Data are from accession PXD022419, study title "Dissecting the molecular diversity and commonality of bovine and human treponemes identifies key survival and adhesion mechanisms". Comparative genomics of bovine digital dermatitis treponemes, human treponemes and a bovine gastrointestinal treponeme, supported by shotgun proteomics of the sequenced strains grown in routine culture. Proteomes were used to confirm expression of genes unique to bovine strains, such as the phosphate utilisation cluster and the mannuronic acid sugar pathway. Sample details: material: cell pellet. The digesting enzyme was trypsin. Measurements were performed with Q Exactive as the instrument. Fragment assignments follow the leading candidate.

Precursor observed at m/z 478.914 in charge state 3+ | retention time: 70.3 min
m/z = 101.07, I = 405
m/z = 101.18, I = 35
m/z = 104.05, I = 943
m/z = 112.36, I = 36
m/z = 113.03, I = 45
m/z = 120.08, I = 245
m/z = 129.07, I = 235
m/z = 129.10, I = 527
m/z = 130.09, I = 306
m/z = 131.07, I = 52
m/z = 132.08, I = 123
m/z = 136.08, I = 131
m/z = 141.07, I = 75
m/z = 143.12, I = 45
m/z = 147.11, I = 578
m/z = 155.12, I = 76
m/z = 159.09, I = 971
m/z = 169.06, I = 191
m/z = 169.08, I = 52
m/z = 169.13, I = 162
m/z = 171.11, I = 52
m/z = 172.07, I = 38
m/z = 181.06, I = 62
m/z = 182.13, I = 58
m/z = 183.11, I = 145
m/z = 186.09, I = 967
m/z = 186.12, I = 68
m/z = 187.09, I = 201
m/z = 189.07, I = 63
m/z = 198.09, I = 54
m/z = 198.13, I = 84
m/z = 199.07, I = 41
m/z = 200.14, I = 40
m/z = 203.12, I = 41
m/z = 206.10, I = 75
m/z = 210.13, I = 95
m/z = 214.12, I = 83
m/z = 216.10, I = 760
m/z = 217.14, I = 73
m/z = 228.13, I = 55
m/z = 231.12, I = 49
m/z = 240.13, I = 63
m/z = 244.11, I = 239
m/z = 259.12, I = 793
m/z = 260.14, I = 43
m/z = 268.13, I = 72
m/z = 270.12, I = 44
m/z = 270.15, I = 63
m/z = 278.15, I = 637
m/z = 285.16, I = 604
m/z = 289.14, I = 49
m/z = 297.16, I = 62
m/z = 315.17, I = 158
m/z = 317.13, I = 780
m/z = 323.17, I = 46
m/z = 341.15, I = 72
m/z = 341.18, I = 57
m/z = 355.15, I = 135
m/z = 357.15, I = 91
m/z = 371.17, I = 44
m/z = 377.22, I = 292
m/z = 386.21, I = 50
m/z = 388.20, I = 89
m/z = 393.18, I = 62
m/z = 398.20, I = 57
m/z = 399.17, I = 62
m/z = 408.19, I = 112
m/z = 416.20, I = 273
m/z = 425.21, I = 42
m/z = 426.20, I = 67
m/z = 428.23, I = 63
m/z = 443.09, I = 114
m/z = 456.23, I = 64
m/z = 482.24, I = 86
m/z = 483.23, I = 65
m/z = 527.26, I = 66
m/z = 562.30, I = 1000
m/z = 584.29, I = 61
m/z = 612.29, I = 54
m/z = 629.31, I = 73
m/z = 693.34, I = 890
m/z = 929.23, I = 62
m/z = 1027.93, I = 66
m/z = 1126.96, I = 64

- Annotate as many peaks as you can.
  immonium M 104.05
internal AG 129.07
y1-H2O 129.10
y1-NH3 130.09
y2-NH3²⁺ 131.07
internal VA-CO 143.12
y1 147.11
immonium W 159.09
internal VA 171.11
internal GQ 186.09
internal NV-CO 186.12
internal MG 189.07
b2-H2O 198.09
b2-NH3 199.07
internal QV-CO 200.14
internal VM-CO 203.12
internal NV 214.12
b2 216.10
internal QV 228.13
internal VM 231.12
internal GW 244.11
y2 278.15
internal NVA 285.16
b3-H2O 297.16
b3 315.17
internal MGQ 317.13
y3 377.22
internal MGQV 416.20
b5-H2O 425.21
b5-NH3 426.20
internal AGWL 428.23
y5 562.30
b6 629.31
y6 693.34

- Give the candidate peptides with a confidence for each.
    TNVAGWLMGQVMK [firm]

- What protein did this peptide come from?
  Aspartyl/glutamyl-tRNA(Asn/Gln) amidotransferase subunit B (gatB, A0AA87TEE4, Treponema medium), residues 457 to 469 (other genes whose proteins hold it: 1).

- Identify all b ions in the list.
  b2, b3 and b6.

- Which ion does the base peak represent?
  mz=562.30; ion=y5; description=the last 5 residues (GQVMK), charge 1+

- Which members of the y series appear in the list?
  y1, y2, y3, y5 and y6.